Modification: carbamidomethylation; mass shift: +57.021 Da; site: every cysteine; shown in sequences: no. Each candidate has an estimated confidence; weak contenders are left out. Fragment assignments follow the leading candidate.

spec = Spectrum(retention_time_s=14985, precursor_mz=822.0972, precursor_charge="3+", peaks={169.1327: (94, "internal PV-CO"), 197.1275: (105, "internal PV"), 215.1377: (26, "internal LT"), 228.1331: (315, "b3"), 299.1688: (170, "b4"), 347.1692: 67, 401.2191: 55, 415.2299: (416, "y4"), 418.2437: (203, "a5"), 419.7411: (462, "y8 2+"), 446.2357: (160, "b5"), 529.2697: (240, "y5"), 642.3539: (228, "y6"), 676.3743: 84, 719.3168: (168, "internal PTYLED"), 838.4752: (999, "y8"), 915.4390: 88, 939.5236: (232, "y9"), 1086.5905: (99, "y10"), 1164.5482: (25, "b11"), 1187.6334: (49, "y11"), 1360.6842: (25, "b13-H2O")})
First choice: AGVAFPTYLEDLTFTPVINPNGK (very high)
Molecular formula: C115H174N26O34; Mass error: +0.5 ppm; Explained intensity: 93%; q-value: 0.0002; Taxon: Pseudomonas putida; Precursor neutral mass: 2463.270 Da; Order not fixed by the main ion series: A1-V3, P6-D11, P16-V17, P20-K23

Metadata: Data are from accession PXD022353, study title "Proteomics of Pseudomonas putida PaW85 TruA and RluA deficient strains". Sample from Pseudomonas putida KT2440. Sample details: strain: PaW85 (KT2440 isogenic); material: whole cells; genotype: wild type; medium: M9 glucose + casamino acids; time: mid-log phase. Cleavage enzyme: trypsin. Measured on LTQ Orbitrap XL.